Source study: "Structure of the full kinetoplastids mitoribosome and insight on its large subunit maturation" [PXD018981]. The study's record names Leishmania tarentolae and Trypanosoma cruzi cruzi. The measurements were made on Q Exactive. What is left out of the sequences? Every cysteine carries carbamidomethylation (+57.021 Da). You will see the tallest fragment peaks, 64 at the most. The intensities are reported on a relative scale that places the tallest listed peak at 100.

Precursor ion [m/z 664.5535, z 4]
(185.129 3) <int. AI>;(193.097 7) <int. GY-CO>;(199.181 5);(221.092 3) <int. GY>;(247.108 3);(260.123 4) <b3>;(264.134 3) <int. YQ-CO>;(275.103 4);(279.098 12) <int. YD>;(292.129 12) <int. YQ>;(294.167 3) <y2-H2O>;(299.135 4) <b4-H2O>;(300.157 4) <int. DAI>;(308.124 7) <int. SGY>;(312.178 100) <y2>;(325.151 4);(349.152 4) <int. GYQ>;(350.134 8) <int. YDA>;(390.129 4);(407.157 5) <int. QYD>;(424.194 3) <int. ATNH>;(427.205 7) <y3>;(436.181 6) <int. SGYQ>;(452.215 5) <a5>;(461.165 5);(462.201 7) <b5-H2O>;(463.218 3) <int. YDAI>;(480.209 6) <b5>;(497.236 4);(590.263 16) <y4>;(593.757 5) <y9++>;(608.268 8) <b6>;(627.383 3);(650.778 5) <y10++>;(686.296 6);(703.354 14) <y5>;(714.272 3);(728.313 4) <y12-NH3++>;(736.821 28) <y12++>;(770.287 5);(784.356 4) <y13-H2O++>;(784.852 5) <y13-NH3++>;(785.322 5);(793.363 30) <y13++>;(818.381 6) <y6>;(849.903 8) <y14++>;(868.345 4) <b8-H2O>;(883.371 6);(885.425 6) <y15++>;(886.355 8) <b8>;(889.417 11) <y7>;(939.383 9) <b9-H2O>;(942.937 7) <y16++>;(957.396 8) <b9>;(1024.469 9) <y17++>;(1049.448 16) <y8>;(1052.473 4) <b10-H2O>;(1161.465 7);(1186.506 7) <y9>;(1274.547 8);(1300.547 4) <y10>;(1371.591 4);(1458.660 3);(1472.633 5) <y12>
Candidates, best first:
1. TASGYQYDAIIATNHCADLYDHR	98%
Calculated monoisotopic mass: 2654.1820 Da
Share of listed intensity explained: 85%
Order not fixed by the main ion series: T1-S3, G4-Y5, A12-T13, H22-R23